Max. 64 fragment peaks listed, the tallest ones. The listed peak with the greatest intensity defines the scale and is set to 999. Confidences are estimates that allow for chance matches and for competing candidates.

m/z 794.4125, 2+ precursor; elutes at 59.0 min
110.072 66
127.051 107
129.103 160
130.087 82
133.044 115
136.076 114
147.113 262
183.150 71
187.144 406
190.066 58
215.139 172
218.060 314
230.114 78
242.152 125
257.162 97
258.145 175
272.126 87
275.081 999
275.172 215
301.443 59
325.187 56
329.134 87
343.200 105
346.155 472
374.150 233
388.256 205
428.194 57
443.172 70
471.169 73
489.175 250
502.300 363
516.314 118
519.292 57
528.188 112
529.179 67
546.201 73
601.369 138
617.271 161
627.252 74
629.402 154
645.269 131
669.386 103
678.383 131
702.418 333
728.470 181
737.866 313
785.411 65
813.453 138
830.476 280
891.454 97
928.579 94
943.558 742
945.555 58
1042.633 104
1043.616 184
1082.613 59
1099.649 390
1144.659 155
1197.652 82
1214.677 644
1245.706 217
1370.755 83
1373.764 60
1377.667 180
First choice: C(cam)GGVDGVLQTVNLQK [99%]
Modified residues: carbamidomethylation on C1; Elemental formula: C66H114N20O23S; Calculated monoisotopic mass: 1586.8086 Da; Intensity explained: 69%; Bond coverage: 13 of 14; From protein: Beta-galactosidase (si:dkey-224e22.2, A0A8M3AS61); Position in protein: 242-256; Measured neutral mass: 1586.810 Da
Peak annotations:
110.072 66 unknown
127.051 107 unknown
129.103 160 y1-18
130.087 82 y1-17
133.044 115 a1
136.076 114 unknown
147.113 262 y1
183.150 71 unknown
187.144 406 unknown
190.066 58 a2
215.139 172 unknown
218.060 314 b2
230.114 78 internal-QT
242.152 125 internal-LQ
257.162 97 y2-18
258.145 175 y2-17
272.126 87 internal-GVD
275.081 999 b3
275.172 215 y2
301.443 59 unknown
325.187 56 unknown
329.134 87 unknown
343.200 105 unknown
346.155 472 a4
374.150 233 b4
388.256 205 y3
428.194 57 unknown
443.172 70 unknown
471.169 73 b5-18
489.175 250 b5
502.300 363 y4
516.314 118 unknown
519.292 57 unknown
528.188 112 b6-18
529.179 67 unknown
546.201 73 b6
601.369 138 y5
617.271 161 a7
627.252 74 b7-18
629.402 154 unknown
645.269 131 b7
669.386 103 unknown
678.383 131 unknown
702.418 333 y6
728.470 181 unknown
737.866 313 unknown
785.411 65 parent-18(2+)
813.453 138 y7-17
830.476 280 y7
891.454 97 unknown
928.579 94 unknown
943.558 742 y8
945.555 58 unknown
1042.633 104 y9
1043.616 184 unknown
1082.613 59 y10-17
1099.649 390 y10
1144.659 155 unknown
1197.652 82 y11-17
1214.677 644 y11
1245.706 217 unknown
1370.755 83 y13
1373.764 60 unknown
1377.667 180 unknown
Likely co-fragmented peptide: TLQTTDSIVLQIQK, charge 2, m/z 794.45; its peaks: b2 215.139, b3 343.200, y4 516.314, y5 629.402, y6 728.470, y8 928.579, y9 1043.616, y10 1144.659, y11 1245.706, y12 1373.764

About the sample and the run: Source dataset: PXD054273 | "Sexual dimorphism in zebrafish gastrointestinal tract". Sample source (organism): Danio rerio. Digestion enzyme: trypsin. Fragmentation: HCD; instrument: Q Exactive HF.